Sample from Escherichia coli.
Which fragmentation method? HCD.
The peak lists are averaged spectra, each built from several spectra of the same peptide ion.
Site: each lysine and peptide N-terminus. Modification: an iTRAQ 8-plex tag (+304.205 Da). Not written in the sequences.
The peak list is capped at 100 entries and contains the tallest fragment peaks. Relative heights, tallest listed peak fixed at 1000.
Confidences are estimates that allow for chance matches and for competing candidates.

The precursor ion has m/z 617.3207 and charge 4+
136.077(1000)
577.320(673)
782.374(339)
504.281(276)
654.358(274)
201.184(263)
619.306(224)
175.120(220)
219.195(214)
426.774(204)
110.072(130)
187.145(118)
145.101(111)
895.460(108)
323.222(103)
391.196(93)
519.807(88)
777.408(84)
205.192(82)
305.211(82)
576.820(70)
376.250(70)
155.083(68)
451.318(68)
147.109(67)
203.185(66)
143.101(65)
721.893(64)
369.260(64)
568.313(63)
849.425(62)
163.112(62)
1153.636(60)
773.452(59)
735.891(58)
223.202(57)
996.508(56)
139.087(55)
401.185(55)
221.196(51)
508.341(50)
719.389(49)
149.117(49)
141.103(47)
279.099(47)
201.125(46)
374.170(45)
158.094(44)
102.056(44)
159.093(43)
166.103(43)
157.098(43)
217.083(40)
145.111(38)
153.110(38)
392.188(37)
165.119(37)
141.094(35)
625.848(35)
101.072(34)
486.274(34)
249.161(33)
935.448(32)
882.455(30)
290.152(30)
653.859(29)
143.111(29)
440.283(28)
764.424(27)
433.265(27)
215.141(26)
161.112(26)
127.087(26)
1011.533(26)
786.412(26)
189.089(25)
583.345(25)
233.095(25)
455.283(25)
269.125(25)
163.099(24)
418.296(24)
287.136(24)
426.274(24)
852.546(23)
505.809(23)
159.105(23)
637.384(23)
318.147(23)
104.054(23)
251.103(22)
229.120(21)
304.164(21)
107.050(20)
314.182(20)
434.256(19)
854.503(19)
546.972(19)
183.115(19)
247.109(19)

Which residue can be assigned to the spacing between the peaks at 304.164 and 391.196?
Subtraction gives 87.032, which matches the residue mass of serine (S) (87.032).

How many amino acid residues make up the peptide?
It contains 16 residues.

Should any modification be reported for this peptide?
Nope.

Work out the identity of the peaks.
136.077 imm Y; 577.320 b5++; 782.374 y6; 504.281 y4; 654.358 b7++; 619.306 y5; 175.120 y1; 426.774 b2++; 187.145 int(TL-CO); 895.460 y7; 391.196 y3; 519.807 b4++; 777.408 b9-H2O++; 305.211 tag ion; 155.083 int(PG); 369.260 b1++; 568.313 b5-H2O++; 1153.636 b5; 735.891 b8++; 996.508 y8; 279.099 int(YD); 201.125 int(LS); 374.170 y3-NH3; 158.094 y1-NH3; 102.056 imm E; 217.083 int(SE); 392.188 int(LYD); 625.848 b6++; 486.274 y4-H2O; 215.141 int(TL); 127.087 int(PG-CO); 786.412 b9++; 189.089 int(SE-CO); 455.283 b3++; 287.136 y2-NH3; 852.546 b2; 318.147 int(PGY); 251.103 int(YD-CO); 229.120 int(DL); 304.164 y2; 183.115 int(LS-H2O)

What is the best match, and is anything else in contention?
KDGEDPGYTLYDLSER (confident, 99%)

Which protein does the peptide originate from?
Glutamate decarboxylase alpha (gadA, P69908), residues 383 to 398 (not unique: other genes encoding it, 1).

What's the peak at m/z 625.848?
That peak, m/z 625.848, is b6++: the first 6 residues (KDGEDP), charge 2+.